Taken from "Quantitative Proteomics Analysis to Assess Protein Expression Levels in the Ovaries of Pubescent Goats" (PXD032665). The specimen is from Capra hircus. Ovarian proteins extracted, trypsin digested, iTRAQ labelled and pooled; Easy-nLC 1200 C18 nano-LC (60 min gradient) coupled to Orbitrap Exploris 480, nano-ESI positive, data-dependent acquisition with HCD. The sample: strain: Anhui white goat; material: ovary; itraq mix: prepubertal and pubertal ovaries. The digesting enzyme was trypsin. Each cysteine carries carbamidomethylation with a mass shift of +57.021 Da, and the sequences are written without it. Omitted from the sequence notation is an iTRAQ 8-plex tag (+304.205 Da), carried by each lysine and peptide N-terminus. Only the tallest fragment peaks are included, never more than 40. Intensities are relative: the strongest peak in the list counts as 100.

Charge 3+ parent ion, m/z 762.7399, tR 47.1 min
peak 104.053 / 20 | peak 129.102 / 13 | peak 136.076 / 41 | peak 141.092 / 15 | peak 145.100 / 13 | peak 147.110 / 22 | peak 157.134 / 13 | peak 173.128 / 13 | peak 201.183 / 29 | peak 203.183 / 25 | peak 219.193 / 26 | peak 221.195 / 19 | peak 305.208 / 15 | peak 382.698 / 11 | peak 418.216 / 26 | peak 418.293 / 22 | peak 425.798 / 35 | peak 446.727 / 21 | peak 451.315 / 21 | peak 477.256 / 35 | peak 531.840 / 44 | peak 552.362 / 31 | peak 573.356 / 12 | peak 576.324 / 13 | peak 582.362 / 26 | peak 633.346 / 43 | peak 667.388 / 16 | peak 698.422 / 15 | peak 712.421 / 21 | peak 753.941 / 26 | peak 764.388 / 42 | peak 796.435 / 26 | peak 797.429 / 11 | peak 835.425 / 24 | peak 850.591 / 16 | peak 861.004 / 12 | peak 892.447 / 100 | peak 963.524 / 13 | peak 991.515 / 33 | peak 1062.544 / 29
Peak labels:
104.053 Imm-M
305.208 cleaved tag
451.315 y1
477.256 b2
552.362 y2
576.324 b3
633.346 b4
667.388 y3
764.388 b5
796.435 y4
835.425 b6
892.447 b7
991.515 b8
1062.544 b9
Possible identities:
1. GDVGMAGVAIDTVEDTK (99%)
Mods: only the fixed ones; Molecular formula: C83[13C]14H164N24[15N]2O34S; Share of listed intensity explained: 45%; Backbone bonds with an ion: 12 of 16; Order not fixed by the main ion series: G1-D2, I10-V13